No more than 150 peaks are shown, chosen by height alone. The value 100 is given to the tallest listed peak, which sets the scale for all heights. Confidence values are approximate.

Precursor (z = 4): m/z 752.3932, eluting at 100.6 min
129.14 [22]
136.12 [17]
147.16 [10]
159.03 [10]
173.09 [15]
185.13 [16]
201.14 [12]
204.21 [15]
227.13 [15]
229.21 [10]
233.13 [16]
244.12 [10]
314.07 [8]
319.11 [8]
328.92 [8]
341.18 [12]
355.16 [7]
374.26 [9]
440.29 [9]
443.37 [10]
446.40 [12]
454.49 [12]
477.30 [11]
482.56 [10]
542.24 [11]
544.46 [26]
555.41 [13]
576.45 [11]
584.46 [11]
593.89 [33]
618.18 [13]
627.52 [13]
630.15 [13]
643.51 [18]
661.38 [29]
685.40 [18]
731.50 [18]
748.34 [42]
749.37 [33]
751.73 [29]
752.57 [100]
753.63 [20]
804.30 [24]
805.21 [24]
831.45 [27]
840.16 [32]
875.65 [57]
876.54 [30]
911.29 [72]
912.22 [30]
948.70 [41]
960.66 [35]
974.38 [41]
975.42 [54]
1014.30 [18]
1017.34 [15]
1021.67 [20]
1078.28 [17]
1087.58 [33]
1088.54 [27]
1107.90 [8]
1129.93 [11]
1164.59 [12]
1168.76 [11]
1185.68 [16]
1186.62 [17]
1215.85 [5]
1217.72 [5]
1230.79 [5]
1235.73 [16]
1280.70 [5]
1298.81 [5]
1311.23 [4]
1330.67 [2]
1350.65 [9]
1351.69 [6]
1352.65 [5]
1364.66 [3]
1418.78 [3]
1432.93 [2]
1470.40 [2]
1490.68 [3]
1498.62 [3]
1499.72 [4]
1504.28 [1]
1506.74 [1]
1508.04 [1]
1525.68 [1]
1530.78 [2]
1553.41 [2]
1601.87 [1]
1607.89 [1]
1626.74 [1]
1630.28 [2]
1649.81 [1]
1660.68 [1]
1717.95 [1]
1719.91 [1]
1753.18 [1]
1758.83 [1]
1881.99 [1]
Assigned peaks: 147.16 (y1) | 477.30 (y4) | 1164.59 (y10) | 1350.65 (y12) | 1607.89 (y15) | 804.30 (y15++) | 840.16 (y16++) | 875.65 (y17++) | 911.29 (y18++) | 960.66 (y19++) | 1017.34 (y20++) | 1129.93 (y22++) | 201.14 (b3++) | 661.38 (b5) | 974.38 (b8) | 1087.58 (b9) | 544.46 (b9++) | 1186.62 (b10) | 593.89 (b10++) | 1432.93 (y13-NH3) | 244.12 (a2) | 129.14 (a1 or y1-H2O) | 1088.54 (b9 M+1) | 1351.69 (y12 M+1)
Putative peptide: RN[Deamidated]EFLSPELVAAASAVADSLPFDKQTTK
Conf.: good, 90%
Alternative assignments: nothing close
Molecular formula: C133H212N34O45
Calculated monoisotopic mass: 3005.5346 Da
Backbone bonds with an ion: 13 of 27
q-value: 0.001
Protein: Small ribosomal subunit protein mS31 (Mrps31, Q61733)
Observed mass: 3005.544 Da
Residues whose order the peaks leave open: R1-E3, F4-L5, P7-E8, S14-V16, A17-D18, S19-K24, Q25-T27

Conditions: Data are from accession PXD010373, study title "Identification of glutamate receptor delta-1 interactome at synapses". The sample comes from Mus musculus. Sample details: strain: Swiss; material: brain synaptic membrane fraction; time: postnatal day 15; extract: immunoprecipitation, on-bead tryptic digest. The digest was prepared with trypsin. Note that the data were acquired on Orbitrap Fusion Lumos with HCD fragmentation. Fragments were measured at unit resolution, so match them within 0.5 m/z.